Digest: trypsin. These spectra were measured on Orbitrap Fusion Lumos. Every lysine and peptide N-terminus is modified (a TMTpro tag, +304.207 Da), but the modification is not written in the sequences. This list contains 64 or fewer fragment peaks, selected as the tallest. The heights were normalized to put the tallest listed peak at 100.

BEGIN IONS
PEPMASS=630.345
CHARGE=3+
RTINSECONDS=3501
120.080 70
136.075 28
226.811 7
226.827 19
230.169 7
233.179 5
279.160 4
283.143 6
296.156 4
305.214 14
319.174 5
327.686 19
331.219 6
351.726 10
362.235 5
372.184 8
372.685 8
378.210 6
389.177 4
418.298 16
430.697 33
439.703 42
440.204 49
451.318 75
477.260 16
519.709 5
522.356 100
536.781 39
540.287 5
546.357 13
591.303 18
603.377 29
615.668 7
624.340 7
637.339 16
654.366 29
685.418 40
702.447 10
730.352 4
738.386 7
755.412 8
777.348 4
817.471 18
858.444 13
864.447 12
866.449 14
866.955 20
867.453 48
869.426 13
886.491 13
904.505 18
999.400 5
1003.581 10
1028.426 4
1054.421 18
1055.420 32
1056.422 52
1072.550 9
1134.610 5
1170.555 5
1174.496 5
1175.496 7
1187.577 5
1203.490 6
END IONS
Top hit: LQGVDSVMTPPERR (99%)
Mods: only the fixed ones
Molecular formula: C74[13C]7H138N22[15N]2O25S
Intensity explained: 31%
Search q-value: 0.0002
Order taken from the database: V7-M8, P11-E12
Interpreted peaks: 331.219: y2, 279.160: y4^2, 654.366: y5, 327.686: y5^2, 755.412: y6, 378.210: y6^2, 1072.550: y9, 536.781: y9^2, 1187.577: y10, 418.298: b1, 546.357: b2, 603.377: b3, 702.447: b4, 817.471: b5, 904.505: b6, 1134.610: b8, 540.287: y4-17, 637.339: y5-17, 319.174: y5-17^2, 738.386: y6-17, 869.426: y7-17, 1170.555: y10-17, 685.418: b4-17, 886.491: b6-18, 624.340: precursor-18^3, 305.214: whole tag